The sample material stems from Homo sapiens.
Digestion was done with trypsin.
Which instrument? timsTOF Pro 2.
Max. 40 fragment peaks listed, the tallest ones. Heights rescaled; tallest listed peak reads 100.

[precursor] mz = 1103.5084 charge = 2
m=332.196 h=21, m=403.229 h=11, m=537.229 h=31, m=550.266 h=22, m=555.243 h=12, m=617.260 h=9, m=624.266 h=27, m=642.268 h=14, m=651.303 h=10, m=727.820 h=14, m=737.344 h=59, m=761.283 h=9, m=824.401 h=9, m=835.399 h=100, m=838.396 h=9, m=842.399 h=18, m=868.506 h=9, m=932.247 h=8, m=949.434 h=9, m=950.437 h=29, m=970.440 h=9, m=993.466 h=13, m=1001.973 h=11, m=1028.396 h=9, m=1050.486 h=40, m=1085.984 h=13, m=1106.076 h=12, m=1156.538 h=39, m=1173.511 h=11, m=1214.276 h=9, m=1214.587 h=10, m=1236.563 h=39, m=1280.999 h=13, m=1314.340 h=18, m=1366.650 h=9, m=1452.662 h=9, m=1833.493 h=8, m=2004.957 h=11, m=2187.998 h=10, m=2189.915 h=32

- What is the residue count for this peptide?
  20 residues.

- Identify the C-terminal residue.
  Lysine, i.e. K.

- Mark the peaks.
  332.196 is y3 +NAK | 403.229 is y4 +A | 550.266 is y5 +M(ox) | 651.303 is y6 +T | 835.399 is y8 +PS | 949.434 is y9 +N | 1050.486 is y10 +T | 1236.563 is y11 +W | 555.243 is b5 | 642.268 is b6 +S | 842.399 is b8 +LS | 970.440 is b9 +Q | 1156.538 is b10 +W | 537.229 is b5-18 | 624.266 is b6-18 | 737.344 is b7-18

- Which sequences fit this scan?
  {"(pyro)-QLNSESLSQWTNPSTM(ox)ANAK": "99%"}